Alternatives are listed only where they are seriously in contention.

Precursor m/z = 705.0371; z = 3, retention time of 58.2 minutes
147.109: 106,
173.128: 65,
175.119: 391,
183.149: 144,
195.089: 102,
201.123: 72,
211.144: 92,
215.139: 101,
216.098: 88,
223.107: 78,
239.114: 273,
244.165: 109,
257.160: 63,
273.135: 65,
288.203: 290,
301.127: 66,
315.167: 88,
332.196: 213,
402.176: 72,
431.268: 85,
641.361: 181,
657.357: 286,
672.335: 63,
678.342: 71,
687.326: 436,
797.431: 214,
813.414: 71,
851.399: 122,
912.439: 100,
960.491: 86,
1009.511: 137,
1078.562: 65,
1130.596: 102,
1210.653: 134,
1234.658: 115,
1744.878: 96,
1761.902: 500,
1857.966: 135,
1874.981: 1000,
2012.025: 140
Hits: {"THLNQERPKPDYFNVVR": 0.90}
PTMs: none; Chemical formula: C94H145N29O27; Calculated mass: 2112.0865 Da; Intensity explained: 44%; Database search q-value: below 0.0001; Residues whose order the peaks leave open: T1-H2, N4-R7, P8-K9, P10-D11, Y12-V16
Fragment matches:
147.109: 106 "n/a",
173.128: 65 "n/a",
175.119: 391 "y1",
183.149: 144 "n/a",
195.089: 102 "n/a",
201.123: 72 "n/a",
211.144: 92 "n/a",
215.139: 101 "n/a",
216.098: 88 "n/a",
223.107: 78 "n/a",
239.114: 273 "b2",
244.165: 109 "n/a",
257.160: 63 "y2-NH3",
273.135: 65 "n/a",
288.203: 290 "n/a",
301.127: 66 "n/a",
315.167: 88 "n/a",
332.196: 213 "n/a",
402.176: 72 "n/a",
431.268: 85 "n/a",
641.361: 181 "n/a",
657.357: 286 "n/a",
672.335: 63 "n/a",
678.342: 71 "n/a",
687.326: 436 "n/a",
797.431: 214 "y6",
813.414: 71 "n/a",
851.399: 122 "n/a",
912.439: 100 "n/a",
960.491: 86 "n/a",
1009.511: 137 "y8",
1078.562: 65 "n/a",
1130.596: 102 "n/a",
1210.653: 134 "n/a",
1234.658: 115 "y10",
1744.878: 96 "y14-NH3",
1761.902: 500 "y14",
1857.966: 135 "y15-NH3",
1874.981: 1000 "y15",
2012.025: 140 "n/a"

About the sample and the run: This one is from Schistosoma mansoni. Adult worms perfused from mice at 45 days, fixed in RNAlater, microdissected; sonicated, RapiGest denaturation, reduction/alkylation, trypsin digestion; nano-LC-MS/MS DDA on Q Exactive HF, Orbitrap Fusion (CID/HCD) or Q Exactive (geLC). Recorded for this sample: material: male posterior third (back end); time: adult, 45 days after mouse infection; sex: male. Proteins were proteolysed with trypsin.